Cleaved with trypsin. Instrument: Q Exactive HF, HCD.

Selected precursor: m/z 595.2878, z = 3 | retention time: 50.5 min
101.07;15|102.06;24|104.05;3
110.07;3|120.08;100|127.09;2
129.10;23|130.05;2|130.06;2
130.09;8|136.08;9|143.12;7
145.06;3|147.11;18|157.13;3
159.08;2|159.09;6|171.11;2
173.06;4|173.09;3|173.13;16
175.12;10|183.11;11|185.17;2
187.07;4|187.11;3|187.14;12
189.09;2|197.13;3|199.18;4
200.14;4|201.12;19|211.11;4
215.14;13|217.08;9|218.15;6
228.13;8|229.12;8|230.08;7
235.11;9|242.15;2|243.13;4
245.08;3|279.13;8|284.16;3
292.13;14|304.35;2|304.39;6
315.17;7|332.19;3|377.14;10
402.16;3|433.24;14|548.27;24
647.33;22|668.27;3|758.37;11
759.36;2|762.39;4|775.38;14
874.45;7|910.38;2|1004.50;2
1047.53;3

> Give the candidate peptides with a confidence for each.
SGFFGGDIEVQVDTNAK
Estimated confidence: almost certain

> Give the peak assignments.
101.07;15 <imm. Q>|102.06;24 <imm. E>|104.05;3 <unknown>
110.07;3 <unknown>|120.08;100 <imm. F>|127.09;2 <unknown>
129.10;23 <y1-H2O>|130.05;2 <unknown>|130.06;2 <unknown>
130.09;8 <y1-NH3>|136.08;9 <unknown>|143.12;7 <unknown>
145.06;3 <b2>|147.11;18 <y1>|157.13;3 <unknown>
159.08;2 <unknown>|159.09;6 <unknown>|171.11;2 <unknown>
173.06;4 <int. GD>|173.09;3 <unknown>|173.13;16 <unknown>
175.12;10 <unknown>|183.11;11 <unknown>|185.17;2 <unknown>
187.07;4 <unknown>|187.11;3 <unknown>|187.14;12 <unknown>
189.09;2 <int. DT-CO>|197.13;3 <unknown>|199.18;4 <unknown>
200.14;4 <y2-H2O>|201.12;19 <y2-NH3>|211.11;4 <unknown>
215.14;13 <int. IE-CO>|217.08;9 <int. DT>|218.15;6 <y2>
228.13;8 <int. VQ>|229.12;8 <int. DI>|230.08;7 <int. GGD>
235.11;9 <unknown>|242.15;2 <unknown>|243.13;4 <int. IE>
245.08;3 <unknown>|279.13;8 <unknown>|284.16;3 <unknown>
292.13;14 <b3>|304.35;2 <unknown>|304.39;6 <unknown>
315.17;7 <y3-NH3>|332.19;3 <y3>|377.14;10 <int. FGGD>
402.16;3 <int. DTNA>|433.24;14 <y4>|548.27;24 <y5>
647.33;22 <y6>|668.27;3 <b7>|758.37;11 <y7-NH3>
759.36;2 <unknown>|762.39;4 <unknown>|775.38;14 <y7>
874.45;7 <y8>|910.38;2 <b9>|1004.50;2 <unknown>
1047.53;3 <unknown>

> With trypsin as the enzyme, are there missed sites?
Zero.